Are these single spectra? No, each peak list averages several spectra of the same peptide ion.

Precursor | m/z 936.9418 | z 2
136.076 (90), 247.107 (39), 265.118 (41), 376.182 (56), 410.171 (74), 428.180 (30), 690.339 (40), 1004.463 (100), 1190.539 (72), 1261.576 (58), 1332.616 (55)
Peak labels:
- 136.08: imm Y
- 247.11: b2-H2O
- 265.12: b2
- 376.18: y4
- 410.17: b3-H2O
- 428.18: b3
- 690.34: y7
- 1004.46: y11
- 1190.54: y12
- 1261.58: y13
- 1332.62: y14
Peptide: YTYLAAWGAADKADGGDK
Conf.: highly likely
Elemental formula: C84H121N21O28
Explained intensity: 100%
Cleavages seen: 8 of 17
Protein match: Thiosulfate-binding protein (cysP, P16700)
Species: Escherichia coli

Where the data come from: Sample from Escherichia coli. Fragmentation was carried out by HCD.